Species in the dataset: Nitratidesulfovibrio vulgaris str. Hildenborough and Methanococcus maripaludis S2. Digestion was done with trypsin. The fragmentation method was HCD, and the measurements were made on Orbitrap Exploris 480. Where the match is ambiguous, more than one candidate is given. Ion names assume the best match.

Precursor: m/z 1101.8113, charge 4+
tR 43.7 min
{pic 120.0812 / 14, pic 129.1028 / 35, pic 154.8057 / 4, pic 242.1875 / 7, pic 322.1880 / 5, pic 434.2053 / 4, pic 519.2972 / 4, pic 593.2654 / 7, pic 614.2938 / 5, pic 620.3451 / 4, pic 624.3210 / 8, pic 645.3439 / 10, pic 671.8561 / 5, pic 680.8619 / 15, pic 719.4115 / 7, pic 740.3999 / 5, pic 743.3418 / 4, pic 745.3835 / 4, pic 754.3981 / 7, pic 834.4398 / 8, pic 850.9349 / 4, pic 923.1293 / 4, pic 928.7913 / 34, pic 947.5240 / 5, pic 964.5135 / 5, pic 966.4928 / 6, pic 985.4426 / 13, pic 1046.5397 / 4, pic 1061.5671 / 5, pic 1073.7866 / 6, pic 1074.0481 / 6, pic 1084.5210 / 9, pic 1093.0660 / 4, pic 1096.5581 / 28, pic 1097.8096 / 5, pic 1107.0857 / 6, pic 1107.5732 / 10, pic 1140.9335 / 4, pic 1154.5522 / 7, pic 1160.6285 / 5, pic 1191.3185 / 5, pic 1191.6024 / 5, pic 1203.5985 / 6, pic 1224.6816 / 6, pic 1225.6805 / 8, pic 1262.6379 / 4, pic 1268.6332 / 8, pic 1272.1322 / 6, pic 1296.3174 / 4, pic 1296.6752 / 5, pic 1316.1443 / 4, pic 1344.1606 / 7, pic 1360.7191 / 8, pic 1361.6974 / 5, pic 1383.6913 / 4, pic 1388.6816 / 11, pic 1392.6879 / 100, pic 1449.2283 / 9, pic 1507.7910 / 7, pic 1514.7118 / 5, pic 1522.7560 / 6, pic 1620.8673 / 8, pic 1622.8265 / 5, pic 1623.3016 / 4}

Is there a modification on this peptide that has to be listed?
No, none to report.

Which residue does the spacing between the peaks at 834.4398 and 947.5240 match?
They sit 113.0842 apart, and that matches leucine or isoleucine (L/I) (residue mass 113.0841).

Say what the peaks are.
322.1880 y2 +FR, 614.2938 y4 +YE, 743.3418 y5 +E, 985.4426 y7 +NQ, 1084.5210 y8 +V, 1268.6332 y10 +AL, 1514.7118 y12 +MD, 1096.5581 y18^2, 1203.5985 y20^2 +VD, 1272.1322 y21^2 +H, 1344.1606 y23^2 +GS, 1392.6879 y24^2 +P, 928.7913 y24^3, 1449.2283 y25^2 +L, 966.4928 y25^3, 1522.7560 y26^2 +F, 242.1875 b2 +IK, 519.2972 b5 +GGY, 620.3451 b6 +T, 719.4115 b7 +V, 834.4398 b8 +D, 947.5240 b9 +L, 1061.5671 b11 +GG, 1160.6285 b12 +V, 645.3439 b13^2 +E, 1360.7191 b14 +A, 680.8619 b14^2, 1507.7910 b15 +F, 754.3981 b15^2, 1620.8673 b16 +L, 1107.0857 b22^2, 1107.5732 b32^3, 1361.6974 b38^3, 434.2053 y3-NH3, 1383.6913 y24-H2O^2, 671.8561 b14-H2O^2, 745.3835 b15-H2O^2, 120.0812 Imm-F

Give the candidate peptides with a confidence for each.
IKGGYTVDLGGVEAFLPGSHVDLRPVPDMDALVNQEYEFR
Confidence: 0.99
Runners-up: none in contention

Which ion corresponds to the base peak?
m/z 1392.6879 is assigned as y24^2, that is, the last 24 residues (PGSHVDLRPVPDMDALVNQEYEFR), charge 2+.

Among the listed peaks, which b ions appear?
b2, b5, b6, b7, b8, b9, b11, b12, b13, b14, b15, b16, b22, b32 and b38.